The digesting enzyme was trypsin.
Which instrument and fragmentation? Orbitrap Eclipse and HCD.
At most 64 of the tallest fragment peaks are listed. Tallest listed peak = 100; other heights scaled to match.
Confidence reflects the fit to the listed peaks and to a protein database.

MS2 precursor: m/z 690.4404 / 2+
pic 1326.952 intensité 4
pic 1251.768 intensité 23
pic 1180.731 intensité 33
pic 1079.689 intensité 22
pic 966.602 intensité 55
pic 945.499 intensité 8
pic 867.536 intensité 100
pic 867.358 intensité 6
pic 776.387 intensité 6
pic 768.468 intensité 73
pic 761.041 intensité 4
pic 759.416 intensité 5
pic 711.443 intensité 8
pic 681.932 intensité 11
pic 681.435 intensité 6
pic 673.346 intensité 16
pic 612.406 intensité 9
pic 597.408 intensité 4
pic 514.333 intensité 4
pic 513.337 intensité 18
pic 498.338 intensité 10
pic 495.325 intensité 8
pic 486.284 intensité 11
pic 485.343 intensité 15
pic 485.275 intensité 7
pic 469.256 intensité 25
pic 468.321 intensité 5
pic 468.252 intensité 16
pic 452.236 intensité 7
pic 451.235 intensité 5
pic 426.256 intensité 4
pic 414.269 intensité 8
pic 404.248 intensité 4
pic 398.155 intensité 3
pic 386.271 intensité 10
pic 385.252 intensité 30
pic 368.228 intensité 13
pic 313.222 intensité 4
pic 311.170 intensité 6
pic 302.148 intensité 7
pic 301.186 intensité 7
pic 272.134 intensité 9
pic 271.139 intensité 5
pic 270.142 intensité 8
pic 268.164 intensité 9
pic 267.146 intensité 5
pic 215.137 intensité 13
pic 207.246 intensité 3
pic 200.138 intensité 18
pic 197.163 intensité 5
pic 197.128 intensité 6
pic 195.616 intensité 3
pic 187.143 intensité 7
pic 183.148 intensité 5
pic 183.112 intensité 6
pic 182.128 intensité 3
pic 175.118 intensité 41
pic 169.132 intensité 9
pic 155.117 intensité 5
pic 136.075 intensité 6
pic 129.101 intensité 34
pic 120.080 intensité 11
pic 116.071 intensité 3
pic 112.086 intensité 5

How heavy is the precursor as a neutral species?
The m/z less the proton mass (1.00728), all multiplied by 2, is 1378.866 Da.

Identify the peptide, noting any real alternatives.
KATLVVGNVLPLR
Assignment confidence: very high

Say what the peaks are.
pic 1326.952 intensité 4 none
pic 1251.768 intensité 23 y12
pic 1180.731 intensité 33 y11
pic 1079.689 intensité 22 y10
pic 966.602 intensité 55 y9
pic 945.499 intensité 8 none
pic 867.536 intensité 100 y8
pic 867.358 intensité 6 none
pic 776.387 intensité 6 none
pic 768.468 intensité 73 y7
pic 761.041 intensité 4 none
pic 759.416 intensité 5 none
pic 711.443 intensité 8 y6
pic 681.932 intensité 11 p-17^2+
pic 681.435 intensité 6 p-18^2+
pic 673.346 intensité 16 none
pic 612.406 intensité 9 b6
pic 597.408 intensité 4 y5
pic 514.333 intensité 4 none
pic 513.337 intensité 18 b5
pic 498.338 intensité 10 y4
pic 495.325 intensité 8 b5-18
pic 486.284 intensité 11 none
pic 485.343 intensité 15 a5
pic 485.275 intensité 7 none
pic 469.256 intensité 25 none
pic 468.321 intensité 5 none
pic 468.252 intensité 16 none
pic 452.236 intensité 7 none
pic 451.235 intensité 5 none
pic 426.256 intensité 4 none
pic 414.269 intensité 8 b4
pic 404.248 intensité 4 none
pic 398.155 intensité 3 none
pic 386.271 intensité 10 a4
pic 385.252 intensité 30 y3
pic 368.228 intensité 13 y3-17
pic 313.222 intensité 4 none
pic 311.170 intensité 6 none
pic 302.148 intensité 7 none
pic 301.186 intensité 7 b3
pic 272.134 intensité 9 none
pic 271.139 intensité 5 int(VGN)
pic 270.142 intensité 8 none
pic 268.164 intensité 9 none
pic 267.146 intensité 5 none
pic 215.137 intensité 13 int(TL)
pic 207.246 intensité 3 none
pic 200.138 intensité 18 b2
pic 197.163 intensité 5 none
pic 197.128 intensité 6 int(TL-18)
pic 195.616 intensité 3 none
pic 187.143 intensité 7 int(TL-28)
pic 183.148 intensité 5 none
pic 183.112 intensité 6 b2-17
pic 182.128 intensité 3 b2-18
pic 175.118 intensité 41 y1
pic 169.132 intensité 9 none
pic 155.117 intensité 5 none
pic 136.075 intensité 6 none
pic 129.101 intensité 34 none
pic 120.080 intensité 11 none
pic 116.071 intensité 3 none
pic 112.086 intensité 5 Imm-R-17